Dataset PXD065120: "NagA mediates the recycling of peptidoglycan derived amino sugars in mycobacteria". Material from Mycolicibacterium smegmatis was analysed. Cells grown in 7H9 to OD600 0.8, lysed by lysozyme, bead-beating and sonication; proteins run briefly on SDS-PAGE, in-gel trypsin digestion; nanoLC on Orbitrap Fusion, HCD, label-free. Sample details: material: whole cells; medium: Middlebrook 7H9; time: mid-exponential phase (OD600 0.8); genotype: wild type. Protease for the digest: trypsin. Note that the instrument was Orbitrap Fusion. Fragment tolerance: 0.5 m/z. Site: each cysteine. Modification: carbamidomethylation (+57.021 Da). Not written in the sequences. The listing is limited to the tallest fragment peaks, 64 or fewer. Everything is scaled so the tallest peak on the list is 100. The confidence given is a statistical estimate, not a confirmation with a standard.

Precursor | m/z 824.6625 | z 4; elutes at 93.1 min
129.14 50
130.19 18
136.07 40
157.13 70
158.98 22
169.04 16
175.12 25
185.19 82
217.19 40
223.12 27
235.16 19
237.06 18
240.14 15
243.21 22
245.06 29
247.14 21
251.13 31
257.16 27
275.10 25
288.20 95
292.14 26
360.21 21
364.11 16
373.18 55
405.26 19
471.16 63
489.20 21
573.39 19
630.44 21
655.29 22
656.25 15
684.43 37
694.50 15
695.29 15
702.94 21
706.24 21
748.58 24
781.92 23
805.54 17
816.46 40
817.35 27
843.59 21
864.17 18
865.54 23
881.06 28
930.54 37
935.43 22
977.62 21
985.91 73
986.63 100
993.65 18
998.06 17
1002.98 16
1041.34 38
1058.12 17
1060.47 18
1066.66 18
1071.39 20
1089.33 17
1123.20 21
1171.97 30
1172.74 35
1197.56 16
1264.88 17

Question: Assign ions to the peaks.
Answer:
175.12: y1 +R
288.20: y2 +L
573.39: y5 +VAD
816.46: y7 +GW
1060.47: y9 +ED
748.58: y13²⁺
985.91: y18²⁺
1171.97: y21²⁺ +PFQ
781.92: y21³⁺
805.54: y22³⁺ +A
1264.88: y24²⁺ +GG
292.14: b2 +QY
405.26: b3 +L
157.13: y1-H2O
275.10: b2-NH3
489.20: b4-NH3
935.43: b9-H2O
843.59: y24³⁺ or y15-H2O²⁺
1197.56: y10 or b11
136.07: immonium Y
158.98: immonium W
817.35: y7 isotope

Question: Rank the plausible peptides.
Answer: QYLTYVGGAPFQPAVAHALNHEDGWVADLR, probability 0.99

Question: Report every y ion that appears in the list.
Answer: y1, y2, y5, y7, y9, y13, y18, y21, y22 and y24.